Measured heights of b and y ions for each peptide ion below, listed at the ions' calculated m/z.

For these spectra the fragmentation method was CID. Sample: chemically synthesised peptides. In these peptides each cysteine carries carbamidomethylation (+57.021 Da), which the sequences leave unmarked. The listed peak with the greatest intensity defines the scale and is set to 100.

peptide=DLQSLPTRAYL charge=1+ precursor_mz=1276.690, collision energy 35
    357.177 [1] b3
    366.202 [1] y3
    444.209 [1] b4
    522.303 [1] y4
    557.293 [1] b5
    623.351 [1] y5
    654.346 [1] b6
    720.404 [5] y6
    755.393 [1] b7
    833.488 [4] y7
    911.495 [6] b8
    920.520 [3] y8
    982.532 [2] b9
    1048.579 [8] y9
    1145.595 [5] b10
    1161.663 [100] y10

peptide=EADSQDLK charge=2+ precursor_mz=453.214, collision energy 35
    147.113 [39] y1
    201.087 [29] b2
    252.145 [2] y4++
    260.197 [24] y2
    316.114 [6] b3
    353.174 [45] y6++
    375.224 [100] y3
    403.146 [8] b4
    503.282 [36] y4
    531.205 [4] b5
    590.314 [38] y5
    646.231 [8] b6
    705.341 [27] y6
    759.316 [6] b7
    776.378 [3] y7

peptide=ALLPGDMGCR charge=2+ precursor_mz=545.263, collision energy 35
    175.119 [1] y1
    185.128 [9] b2
    298.213 [23] b3
    335.150 [1] y2
    348.134 [1] y6++
    392.171 [1] y3
    395.265 [1] b4
    396.660 [93] y7++
    452.287 [1] b5
    453.202 [51] y8++
    509.744 [1] y9++
    523.212 [4] y4
    567.314 [1] b6
    638.238 [2] y5
    695.260 [4] y6
    698.354 [1] b7
    755.376 [1] b8
    792.313 [100] y7
    905.397 [5] y8
    915.406 [1] b9

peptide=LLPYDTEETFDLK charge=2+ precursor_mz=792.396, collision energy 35
    227.175 [1] b2
    260.197 [1] y2
    324.228 [1] b3
    375.224 [1] y3
    487.292 [1] b4
    522.292 [1] y4
    549.253 [1] y9++
    602.318 [1] b5
    623.340 [1] y5
    679.312 [100] y11++
    703.366 [1] b6
    735.854 [1] y12++
    752.383 [1] y6
    832.409 [1] b7
    881.425 [1] y7
    961.451 [1] b8
    982.473 [1] y8
    1062.499 [1] b9
    1097.500 [1] y9
    1209.567 [1] b10
    1260.563 [1] y10
    1324.594 [1] b11
    1357.616 [7] y11
    1437.678 [1] b12

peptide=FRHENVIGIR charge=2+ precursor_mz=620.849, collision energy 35
    175.119 [4] y1
    279.192 [1] y5++
    288.203 [8] y2
    304.177 [23] b2
    336.214 [1] y6++
    342.664 [3] b5++
    345.224 [10] y3
    392.198 [10] b6++
    441.236 [11] b3
    448.741 [3] b7++
    458.309 [12] y4
    469.264 [24] y8++
    477.251 [23] b8++
    533.793 [6] b9++
    547.315 [6] y9++
    557.377 [13] y5
    570.278 [27] b4
    671.420 [54] y6
    684.321 [8] b5
    783.390 [17] b6
    800.462 [27] y7
    896.474 [35] b7
    937.521 [100] y8
    953.495 [18] b8
    1066.579 [47] b9
    1093.623 [2] y9

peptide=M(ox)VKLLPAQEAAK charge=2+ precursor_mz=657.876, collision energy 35
    218.150 [2] y2
    247.111 [7] b2
    289.187 [5] y3
    357.693 [1] y7++
    375.206 [7] b3
    385.236 [1] b7++
    414.235 [1] y8++
    418.230 [3] y4
    449.265 [3] b8++
    488.290 [18] b4
    513.786 [10] b9++
    534.824 [27] y10++
    546.288 [1] y5
    549.305 [5] b10++
    584.358 [5] y11++
    584.823 [5] b11++
    601.374 [38] b5
    617.325 [7] y6
    698.427 [1] b6
    714.378 [100] y7
    769.464 [2] b7
    827.462 [50] y8
    897.523 [2] b8
    940.546 [48] y9
    1026.565 [5] b9
    1068.641 [16] y10
    1097.602 [5] b10
    1167.710 [1] y11
    1168.639 [7] b11

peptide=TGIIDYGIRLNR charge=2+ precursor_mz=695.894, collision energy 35
    272.160 [4] b3
    289.162 [1] y2
    364.730 [1] y6++
    385.245 [1] b4
    402.246 [4] y3
    446.262 [100] y7++
    495.274 [1] b9++
    500.271 [2] b5
    503.775 [3] y8++
    551.816 [1] b10++
    558.347 [1] y4
    560.317 [2] y9++
    616.859 [1] y10++
    645.370 [2] y11++
    663.335 [1] b6
    671.431 [1] y5
    720.356 [1] b7
    728.453 [1] y6
    833.440 [1] b8
    891.516 [4] y7
    989.541 [12] b9
    1006.543 [2] y8
    1102.625 [5] b10
    1119.627 [1] y9
    1216.668 [6] b11
    1289.732 [1] y11

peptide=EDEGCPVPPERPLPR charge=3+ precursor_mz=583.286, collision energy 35
    175.119 [1] y1
    193.132 [1] y3++
    245.077 [4] b2
    272.172 [1] y2
    319.708 [1] y5++
    374.119 [1] b3
    384.230 [1] y6++
    385.256 [1] y3
    431.141 [2] b4
    432.756 [3] y7++
    481.283 [100] y8++
    482.309 [50] y4
    530.817 [7] y9++
    579.343 [1] y10++
    591.172 [2] b5
    633.775 [2] b11++
    638.410 [6] y5
    659.358 [14] y11++
    682.301 [2] b12++
    687.869 [16] y12++
    688.224 [16] b6
    752.390 [11] y13++
    787.293 [6] b7
    787.369 [6] b14++
    809.904 [6] y14++
    864.505 [1] y7
    884.345 [1] b8
    961.558 [3] y8
    981.398 [1] b9
    1110.441 [1] b10

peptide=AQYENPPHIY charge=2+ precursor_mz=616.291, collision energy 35
    182.081 [2] y1
    200.103 [14] b2
    295.165 [2] y2
    363.166 [8] b3
    432.224 [8] y3
    435.211 [7] y7++
    469.212 [2] b8++
    492.209 [10] b4
    516.743 [20] y8++
    525.754 [17] b9++
    529.277 [9] y4
    580.772 [5] y9++
    606.252 [39] b5
    626.330 [100] y5
    703.305 [4] b6
    740.373 [23] y6
    800.357 [1] b7
    869.415 [17] y7
    937.416 [4] b8
    1032.479 [69] y8
    1050.500 [2] b9
    1160.537 [1] y9

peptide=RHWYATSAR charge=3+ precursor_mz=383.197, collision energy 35
    123.582 [1] y2++
    147.587 [5] b2++
    167.098 [1] y3++
    175.119 [9] y1
    217.622 [5] y4++
    240.627 [28] b3++
    246.156 [7] y2
    253.140 [3] y5++
    294.167 [41] b2
    322.159 [73] b4++
    333.188 [41] y3
    334.672 [14] y6++
    357.677 [48] b5++
    408.201 [10] b6++
    427.711 [14] y7++
    434.236 [80] y4
    451.717 [6] b7++
    480.247 [43] b3
    487.236 [29] b8++
    496.241 [2] y8++
    505.273 [100] y5
    643.310 [11] b4
    668.336 [15] y6
    714.347 [6] b5
    815.395 [1] b6
    854.416 [1] y7

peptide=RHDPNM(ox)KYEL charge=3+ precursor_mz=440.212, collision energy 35
    132.102 [7] y1
    147.587 [3] b2++
    205.101 [31] b3++
    253.627 [2] b4++
    261.145 [2] y2
    294.167 [15] b2
    310.649 [23] b5++
    350.173 [2] y5++
    384.166 [12] b6++
    407.194 [5] y6++
    409.194 [94] b3
    424.208 [21] y3
    448.214 [6] b7++
    455.721 [100] y7++
    506.247 [2] b4
    513.234 [8] y8++
    529.745 [16] b8++
    552.303 [9] y4
    581.763 [1] y9++
    594.267 [69] b9++
    620.290 [4] b5
    699.338 [9] y5
    767.325 [3] b6
    813.381 [3] y6
    895.420 [1] b7
    910.434 [8] y7
    1025.461 [1] y8
    1058.484 [1] b8

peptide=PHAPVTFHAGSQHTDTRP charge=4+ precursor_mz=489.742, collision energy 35
    153.582 [1] b3++
    187.113 [3] y3++
    202.108 [2] b4++
    235.119 [69] b2
    272.172 [3] y2
    285.475 [2] y7+++
    295.151 [3] y5++
    296.489 [1] b8+++
    302.166 [2] b6++
    306.156 [10] b3
    314.486 [1] y8+++
    320.168 [3] b9+++
    333.493 [2] y9+++
    339.175 [2] b10+++
    357.172 [5] y10+++
    363.680 [6] y6++
    368.186 [4] b11+++
    373.219 [61] y3
    375.700 [10] b7++
    402.859 [33] y11+++
    403.209 [33] b4
    427.709 [9] y7++
    444.230 [37] b8++
    451.881 [20] y12+++
    456.558 [36] b13+++
    471.225 [66] y8++
    485.564 [1] y13+++
    490.241 [1] b14+++
    499.736 [12] y9++
    502.277 [4] b5
    508.259 [10] b10++
    518.587 [10] y14+++
    528.583 [37] b15+++
    535.255 [33] y10++
    562.266 [2] b16+++
    574.617 [100] y16+++
    589.294 [27] y5
    603.325 [9] b6
    603.784 [29] y11++
    614.299 [20] b17+++
    615.804 [21] b12++
    620.303 [35] y17+++
    677.318 [7] y12++
    684.334 [8] b13++
    726.353 [4] y6
    727.842 [14] y13++
    750.393 [11] b7
    777.376 [7] y14++
    792.371 [1] b15++
    825.903 [6] y15++
    842.895 [1] b16++
    854.411 [1] y7
    861.421 [1] y16++
    887.452 [1] b8
    941.444 [1] y8
    998.465 [1] y9
    1069.502 [1] y10
    1230.601 [1] b12